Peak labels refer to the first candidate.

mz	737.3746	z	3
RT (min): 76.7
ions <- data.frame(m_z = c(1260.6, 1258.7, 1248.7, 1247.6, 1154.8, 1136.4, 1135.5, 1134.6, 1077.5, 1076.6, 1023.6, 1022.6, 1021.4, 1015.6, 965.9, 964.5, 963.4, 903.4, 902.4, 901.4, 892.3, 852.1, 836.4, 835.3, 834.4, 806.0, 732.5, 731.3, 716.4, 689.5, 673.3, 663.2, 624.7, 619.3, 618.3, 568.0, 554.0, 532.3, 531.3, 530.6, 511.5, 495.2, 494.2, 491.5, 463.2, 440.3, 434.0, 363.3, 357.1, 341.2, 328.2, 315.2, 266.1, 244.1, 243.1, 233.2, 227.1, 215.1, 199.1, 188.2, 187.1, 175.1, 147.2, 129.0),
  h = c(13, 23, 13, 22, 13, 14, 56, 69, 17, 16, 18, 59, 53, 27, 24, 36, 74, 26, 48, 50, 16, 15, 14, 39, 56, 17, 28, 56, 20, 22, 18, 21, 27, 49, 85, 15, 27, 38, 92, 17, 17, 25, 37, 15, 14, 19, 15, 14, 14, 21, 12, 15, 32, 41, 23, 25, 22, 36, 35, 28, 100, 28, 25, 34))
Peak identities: 175.1 y1; 199.1 a2; 227.1 b2; 266.1 y5^2 or b3-H2O; 434.0 y4; 511.5 b9^2; 531.3 y5; 532.3 y5 M+1; 568.0 b10^2; 618.3 y6; 624.7 b11^2; 731.3 y7; 732.5 y7 M+1; 834.4 y8; 892.3 b8; 963.4 y9; 964.5 y9 M+1; 1021.4 b9; 1076.6 y10; 1134.6 b10; 1135.5 b10 M+1; 1247.6 b11; 1248.7 b11 M+1
Candidate: IIGVHQEDELLECLSPATSR
Probability: 99%
Molecular formula: C94H156N26O33S
Precursor error: -1.3 ppm
Explained intensity: 45%
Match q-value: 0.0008

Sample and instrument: Biological source: Xenopus laevis. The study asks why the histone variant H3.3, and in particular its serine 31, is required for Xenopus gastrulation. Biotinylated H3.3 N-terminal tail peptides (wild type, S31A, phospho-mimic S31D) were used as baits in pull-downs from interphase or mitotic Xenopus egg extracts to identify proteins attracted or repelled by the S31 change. Recorded for this sample: material: egg extract; extract: biotinylated H3.3 N-terminal tail peptide pull-down, streptavidin beads. Digestion protease: trypsin. Spectra from Orbitrap Fusion, fragmentation method HCD. Fragment masses are of low resolution, good to about 0.5 m/z.